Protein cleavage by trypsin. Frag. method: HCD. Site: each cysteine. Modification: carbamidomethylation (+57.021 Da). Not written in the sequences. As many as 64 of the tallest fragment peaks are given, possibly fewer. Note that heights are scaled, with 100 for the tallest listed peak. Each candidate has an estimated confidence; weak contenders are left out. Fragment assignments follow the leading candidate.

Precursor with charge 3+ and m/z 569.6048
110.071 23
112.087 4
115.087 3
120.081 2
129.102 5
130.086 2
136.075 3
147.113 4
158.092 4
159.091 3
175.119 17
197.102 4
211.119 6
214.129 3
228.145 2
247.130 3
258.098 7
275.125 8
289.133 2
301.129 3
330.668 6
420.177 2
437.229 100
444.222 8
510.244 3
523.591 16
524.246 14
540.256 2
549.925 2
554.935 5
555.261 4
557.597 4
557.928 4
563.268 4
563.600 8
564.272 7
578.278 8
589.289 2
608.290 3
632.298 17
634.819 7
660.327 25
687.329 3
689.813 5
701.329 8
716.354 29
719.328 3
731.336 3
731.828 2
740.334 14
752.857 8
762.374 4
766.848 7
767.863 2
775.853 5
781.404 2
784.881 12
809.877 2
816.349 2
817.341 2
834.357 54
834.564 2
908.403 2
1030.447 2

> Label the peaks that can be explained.
Imm-R-NH3 112.087; y1-NH3 158.092; Imm-W 159.091; y1 175.119; b2-NH3 211.119; GR internal 214.129; b2 228.145; y2-NH3 289.133; y5^2 330.668; y7^2 437.229; b4 444.222; b10^2 524.246; precursor-H2O^3 563.600; b12^2 608.290; b6 632.298; y5 660.327; y12^2 689.813; b13^2 701.329; b7 719.328; y13-H2O^2 731.336; y13-NH3^2 731.828; y13^2 740.334; b14^2 766.848; y14-NH3^2 809.877; b8-H2O 816.349; b8 834.357; b10-NH3 1030.447

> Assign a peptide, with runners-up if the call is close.
ARTDSTSDGRPAWMR (confidence 99%)

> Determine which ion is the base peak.
The identity of the m/z 437.229 peak is y7^2: the last 7 residues (GRPAWMR), charge 2+.

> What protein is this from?
Cytoplasmic dynein 1 heavy chain 1 (Dync1h1, Q9JHU4, Mus musculus), residues 4362 to 4376.